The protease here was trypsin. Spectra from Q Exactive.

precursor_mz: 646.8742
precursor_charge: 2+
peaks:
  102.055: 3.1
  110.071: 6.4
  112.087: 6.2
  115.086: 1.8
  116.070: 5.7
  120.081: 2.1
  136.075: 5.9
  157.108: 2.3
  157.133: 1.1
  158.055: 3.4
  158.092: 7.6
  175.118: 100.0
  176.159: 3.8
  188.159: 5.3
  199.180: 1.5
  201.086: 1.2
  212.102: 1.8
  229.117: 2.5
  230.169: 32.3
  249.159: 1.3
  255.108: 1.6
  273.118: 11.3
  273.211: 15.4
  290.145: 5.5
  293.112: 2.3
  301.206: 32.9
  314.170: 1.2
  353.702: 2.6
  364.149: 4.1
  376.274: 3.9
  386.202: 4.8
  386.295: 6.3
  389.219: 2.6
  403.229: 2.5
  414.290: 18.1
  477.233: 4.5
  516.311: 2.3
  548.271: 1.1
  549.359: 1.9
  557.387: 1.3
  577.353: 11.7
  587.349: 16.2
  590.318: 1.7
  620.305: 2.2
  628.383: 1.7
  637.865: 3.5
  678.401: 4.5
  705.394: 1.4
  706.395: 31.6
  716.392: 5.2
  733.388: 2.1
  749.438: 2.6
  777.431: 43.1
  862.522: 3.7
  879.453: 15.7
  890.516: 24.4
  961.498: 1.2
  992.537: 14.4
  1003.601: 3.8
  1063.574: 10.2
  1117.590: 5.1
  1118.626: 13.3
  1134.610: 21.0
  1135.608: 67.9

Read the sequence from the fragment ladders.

Taking the precursor at m/z 646.8742 with its charge of 2+, we get a neutral mass of 1291.734 Da.

Series: y; read from: C-terminus; start: water plus a proton (19.018):
y1 175.118: +156.100 = R
y2 290.145: +115.027 = D
y3 403.229: +113.084 = L/I
y4 516.311: +113.082 = L/I
y5 587.349: +71.038 = A
y6 716.392: +129.043 = E
y7 879.453: +163.061 = Y
y8 992.537: +113.084 = L/I
Interval from the last y ion to the full peptide (MH+): 300.20 = A with the terminal +229.16

Take a proton (1.007) as the start and read the b series from the N-terminus:
b1 301.206: +300.199 = A with the terminal +229.16
b2 414.290: +113.084 = L/I
b3 577.353: +163.063 = Y
b4 706.395: +129.042 = E
b5 777.431: +71.036 = A
b6 890.516: +113.085 = L/I
b7 1003.601: +113.085 = L/I
b8 1118.626: +115.025 = D
From the final b ion to the whole peptide (MH+ minus water): 156.10 = R

Peptide: [+229.1629]-AIYEALIDR | calculated mass: 1291.734 Da. The masses do not tell L from I, so that choice is not read from the ladders.

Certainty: almost certain
Fragment assignments: 175.118 is y1, 290.145 is y2, 403.229 is y3, 516.311 is y4, 587.349 is y5, 716.392 is y6, 879.453 is y7, 992.537 is y8, 301.206 is b1, 414.290 is b2, 577.353 is b3, 706.395 is b4, 777.431 is b5, 890.516 is b6, 1003.601 is b7, 1118.626 is b8, 157.108 is y1-H2O, 158.092 is y1-NH3, 273.118 is y2-NH3, 386.202 is y3-NH3, 273.211 is a1, 386.295 is a2, 549.359 is a3, 678.401 is a4, 749.438 is a5, 862.522 is a6, 637.865 is precursor-H2O(2+), 201.086 is internal EA, 229.117 is internal ID, 293.112 is internal YE, 314.170 is internal EAL, 364.149 is internal YEA, 477.233 is internal IYEA, 102.055 is immonium E, 112.087 is immonium R-NH3, 136.075 is immonium Y, 230.169 is whole tag